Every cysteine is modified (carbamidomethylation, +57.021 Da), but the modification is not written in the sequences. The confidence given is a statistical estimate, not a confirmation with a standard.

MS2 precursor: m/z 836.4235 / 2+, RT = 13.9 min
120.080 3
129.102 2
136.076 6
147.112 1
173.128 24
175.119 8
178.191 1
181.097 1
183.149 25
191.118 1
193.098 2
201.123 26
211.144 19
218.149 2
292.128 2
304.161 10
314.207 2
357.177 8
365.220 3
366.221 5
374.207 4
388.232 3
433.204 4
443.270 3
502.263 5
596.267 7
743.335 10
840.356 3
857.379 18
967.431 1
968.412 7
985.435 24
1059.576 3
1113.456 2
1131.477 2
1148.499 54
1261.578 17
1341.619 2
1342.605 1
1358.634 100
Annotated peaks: 120.080 -> imm. F, 136.076 -> imm. Y, 173.128 -> a2, 175.119 -> y1, 183.149 -> int IP-CO, 201.123 -> b2, 211.144 -> int IP, 292.128 -> int YQ, 304.161 -> y2, 314.207 -> b3, 374.207 -> int PLY, 433.204 -> y3, 502.263 -> int PLYQ, 596.267 -> y4, 743.335 -> y5, 840.356 -> y6-NH3, 857.379 -> y6, 967.431 -> y7-H2O, 968.412 -> y7-NH3, 985.435 -> y7, 1131.477 -> y8-NH3, 1148.499 -> y8, 1261.578 -> y9, 1341.619 -> y10-NH3, 1358.634 -> y10
ID: SLIPLYQNFYEER
Probability correct: 99%
Alternatives: none
Mods: none | Theoretical neutral mass: 1670.8304 Da | Matched intensity: 91% | Backbone bonds with an ion: 11 of 12 | Observed mass: 1670.832 Da | Stretches of unproven order: S1-L2

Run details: The study provides deep proteomes of cell line models used in SARS-CoV-2 research (Calu-3, Caco-2, ACE2-transfected A549, Vero E6) and follows proteome changes upon SARS-CoV-2 infection of Vero E6 cells. It also builds spectral libraries for DIA and PRM assays of viral proteins. The enzyme used for digestion was trypsin. For these measurements the instrument was Orbitrap Fusion Lumos.